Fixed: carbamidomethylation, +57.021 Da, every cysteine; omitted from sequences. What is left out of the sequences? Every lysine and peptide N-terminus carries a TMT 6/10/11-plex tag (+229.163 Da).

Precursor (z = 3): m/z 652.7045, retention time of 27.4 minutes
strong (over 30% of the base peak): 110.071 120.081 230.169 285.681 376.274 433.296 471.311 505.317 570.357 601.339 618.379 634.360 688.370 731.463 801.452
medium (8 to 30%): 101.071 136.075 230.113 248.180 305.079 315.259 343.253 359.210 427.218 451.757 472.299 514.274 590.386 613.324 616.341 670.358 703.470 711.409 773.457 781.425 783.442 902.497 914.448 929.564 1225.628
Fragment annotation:
  618.38 b3
  433.30 y2
  230.17 intact tag
  120.08 imm F
  376.27 y1
  731.46 b4
  110.07 imm H
  471.31 b2
  285.68 y3++
  570.36 y3
  343.25 b1
  590.39 a3
  101.07 imm Q
  703.47 a4
  929.56 b6
  914.45 y6
  1225.63 y9
  613.32 y9++
  315.26 a1
  427.22 int. PTLD
  514.27 y7++
Best match: IQFIPTLDNDHGK
How sure: secure
Mods: only the fixed ones; Elemental formula: C83[13C]8H144N20[15N]2O25; Theoretical neutral mass: 1955.0882 Da; Species: Gallus gallus

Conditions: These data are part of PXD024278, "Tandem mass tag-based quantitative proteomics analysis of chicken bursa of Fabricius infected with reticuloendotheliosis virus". Taxon: Gallus gallus. Bursa ground in liquid nitrogen, TCA/acetone precipitation, SDS lysis, trypsin digestion, TMT labelling and pooling, high-pH reversed-phase fractionation into 6 fractions; nanoLC (EASY-nLC 1000) Q Exactive Plus DDA. Experimental condition: strain: specific-pathogen-free chicken; material: bursa of Fabricius; fraction: 5. Proteins were cut into peptides with trypsin. Spectra were acquired by HCD fragmentation; the instrument was Q Exactive Plus.